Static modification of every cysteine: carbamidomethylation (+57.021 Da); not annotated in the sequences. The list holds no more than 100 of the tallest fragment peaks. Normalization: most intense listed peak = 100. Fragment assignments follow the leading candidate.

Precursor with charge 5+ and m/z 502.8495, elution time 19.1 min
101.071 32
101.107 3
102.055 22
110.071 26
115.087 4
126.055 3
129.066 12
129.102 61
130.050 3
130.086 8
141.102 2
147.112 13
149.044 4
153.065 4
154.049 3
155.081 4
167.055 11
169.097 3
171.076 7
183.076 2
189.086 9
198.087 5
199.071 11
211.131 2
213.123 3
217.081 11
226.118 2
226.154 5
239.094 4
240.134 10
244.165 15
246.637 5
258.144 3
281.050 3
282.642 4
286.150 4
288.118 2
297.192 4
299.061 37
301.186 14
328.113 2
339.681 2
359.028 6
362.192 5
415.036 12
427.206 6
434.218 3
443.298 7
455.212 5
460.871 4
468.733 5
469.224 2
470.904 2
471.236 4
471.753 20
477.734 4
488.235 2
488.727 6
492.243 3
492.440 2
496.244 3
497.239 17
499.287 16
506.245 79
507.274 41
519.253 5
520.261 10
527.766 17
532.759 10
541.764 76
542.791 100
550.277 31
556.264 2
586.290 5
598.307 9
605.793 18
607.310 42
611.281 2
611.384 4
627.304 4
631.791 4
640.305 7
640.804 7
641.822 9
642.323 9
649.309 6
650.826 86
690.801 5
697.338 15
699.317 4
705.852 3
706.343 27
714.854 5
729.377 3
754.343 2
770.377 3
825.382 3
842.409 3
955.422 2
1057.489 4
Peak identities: immonium Q (101.071) | a1 (101.107) | immonium E (102.055) | immonium H (110.071) | int(GA) (129.066) | y1-H2O (129.102) | y1-NH3 (130.086) | y1 (147.112) | int(GP) (155.081) | int(SE-CO) (189.086) | int(SE-H2O) (199.071) | int(SE) (217.081) | y2-H2O (226.154) | b2-H2O (240.134) | y2 (244.165) | b2 (258.144) | int(SEA) (288.118) | y3 (301.186) | b6²⁺ (362.192) | b8²⁺ (434.218) | b9-H2O²⁺ (468.733) | b9-NH3²⁺ (469.224) | y9²⁺ (471.753) | b9²⁺ (477.734) | b10-H2O²⁺ (497.239) | y5 (499.287) | b10²⁺ (506.245) | y10²⁺ (507.274) | b11-H2O²⁺ (532.759) | b11²⁺ (541.764) | y11²⁺ (542.791) | y12-H2O²⁺ (598.307) | b12²⁺ (605.793) | y12²⁺ (607.310) | b13-H2O²⁺ (640.305) | b13-H2O²⁺ iso1 (640.804) | y13-H2O²⁺ (641.822) | y13-H2O²⁺ iso1 (642.323) | b13²⁺ (649.309) | y13²⁺ (650.826) | y14-H2O²⁺ (705.852) | b6-NH3 (706.343) | y14²⁺ (714.854) | y7 (729.377) | y16-NH3²⁺ (770.377)
Peptide: KEKEHASGSGAQSEAAGRTEPTGPK [99%]
Formula: C102H168N34O40; Theoretical neutral mass: 2509.2157 Da; Error: -1.8 ppm; Explained intensity: 74%; Bond coverage: 16 of 24; From protein: Nuclear mitotic apparatus protein 1 (NUMA1, Q14980); Position in protein: 1097-1121; Taxon: Homo sapiens; Precursor neutral mass: 2509.211 Da; Residues whose order the peaks leave open: K1-E2, K3-A6, S7-G8, G17-R18, T19-E20, P21-T22

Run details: Sample organism: Homo sapiens. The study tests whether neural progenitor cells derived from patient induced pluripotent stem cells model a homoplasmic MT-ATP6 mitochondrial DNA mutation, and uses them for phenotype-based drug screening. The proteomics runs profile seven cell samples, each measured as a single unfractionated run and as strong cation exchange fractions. The sample: method: strong cation exchange fractionation; extract: strong cation exchange peptide fraction; fraction: SCX fraction X. Proteins were proteolysed with trypsin. Fragmented using HCD.